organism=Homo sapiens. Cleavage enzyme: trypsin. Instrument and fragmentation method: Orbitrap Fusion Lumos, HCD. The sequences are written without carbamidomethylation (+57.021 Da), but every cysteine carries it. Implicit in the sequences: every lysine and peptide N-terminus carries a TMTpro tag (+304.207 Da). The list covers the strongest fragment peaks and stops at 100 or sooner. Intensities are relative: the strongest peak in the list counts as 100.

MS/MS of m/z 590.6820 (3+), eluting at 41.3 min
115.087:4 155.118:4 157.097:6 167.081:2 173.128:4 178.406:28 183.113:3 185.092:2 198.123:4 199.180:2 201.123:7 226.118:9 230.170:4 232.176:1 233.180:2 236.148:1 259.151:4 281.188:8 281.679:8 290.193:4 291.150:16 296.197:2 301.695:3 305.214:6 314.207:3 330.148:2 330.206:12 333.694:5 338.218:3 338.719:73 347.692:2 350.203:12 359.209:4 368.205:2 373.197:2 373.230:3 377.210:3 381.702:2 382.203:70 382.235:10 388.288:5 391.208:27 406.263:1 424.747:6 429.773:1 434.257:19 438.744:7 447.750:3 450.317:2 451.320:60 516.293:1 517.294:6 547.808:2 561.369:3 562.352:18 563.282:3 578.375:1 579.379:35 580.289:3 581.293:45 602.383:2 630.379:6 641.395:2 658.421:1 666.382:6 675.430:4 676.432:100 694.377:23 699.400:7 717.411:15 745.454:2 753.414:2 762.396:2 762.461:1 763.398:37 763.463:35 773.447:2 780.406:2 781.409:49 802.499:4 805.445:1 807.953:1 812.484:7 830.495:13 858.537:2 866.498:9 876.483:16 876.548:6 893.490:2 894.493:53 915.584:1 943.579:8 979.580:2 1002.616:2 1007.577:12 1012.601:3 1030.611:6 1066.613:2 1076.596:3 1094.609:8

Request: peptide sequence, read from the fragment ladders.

A neutral mass of 1769.024 Da follows from the precursor at m/z 590.6820 with charge 3+.

y ions in order from the C-terminus, measured from water plus a proton (19.018):
y1 451.320: +432.302 = K(+304.21)
y2 579.379: +128.059 = Q
y3 676.432: +97.053 = P
y4 763.463: +87.031 = S
y5 876.548: +113.085 = L/I
Final y -> MH+: 893.48 = residues not identified by this step

The b series is read from the N-terminus and starts from a proton (1.007):
b1 434.257: +433.250 = E with the terminal +304.21
b2 581.293: +147.036 = M(+15.99)
b3 694.377: +113.084 = L/I
b4 781.409: +87.032 = S
b5 894.493: +113.084 = L/I
b6 1007.577: +113.084 = L/I
b7 1094.609: +87.032 = S
Beyond the last b ion, up to the whole peptide (MH+, less water): 657.41 = residues not identified by this step

Matched peptide: EM(+15.99)ISLLSPQK. Calculated mass: 1769.025 Da. The masses do not tell L from I, so that choice is not read from the ladders.

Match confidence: secure
Peak labels: y1 +K = 451.320, y2 +Q = 579.379, y2²⁺ = 290.193, y3 +P = 676.432, y3²⁺ = 338.719, y4 +S = 763.463, y4²⁺ = 382.235, y5 +L = 876.548, b1 +E = 434.257, b2 +M(+15.99) = 581.293, b3 +I = 694.377, b4 +S = 781.409, b5 +L = 894.493, b6 +L = 1007.577, b7 +S = 1094.609, y2-H2O = 561.369, y2-NH3 = 562.352, y2-NH3²⁺ = 281.679, y3-H2O = 658.421, y3-NH3²⁺ = 330.206, y4-H2O = 745.454, y4-H2O²⁺ = 373.230, y5-H2O = 858.537, y5-H2O²⁺ = 429.773, b2-CH4SO = 517.294, b2-H2O = 563.282, b3-CH4SO = 630.379, b4-CH4SO = 717.411, b4-H2O = 763.398, b5-CH4SO = 830.495, b5-H2O = 876.483, b6-CH4SO = 943.579, b7-CH4SO = 1030.611, b7-H2O = 1076.596, a1 = 406.263, a3 = 666.382, a4 = 753.414, a5 = 866.498, a6 = 979.580, a7 = 1066.613, SP-CO internal = 157.097, SP-H2O internal = 167.081, IS-CO internal = 173.128, IS-H2O internal = 183.113, SP internal = 185.092, PQ-CO internal = 198.123, IS internal = 201.123, PQ internal = 226.118, ISL-H2O internal = 296.197, ISL internal = 314.207, cleaved tag = 305.214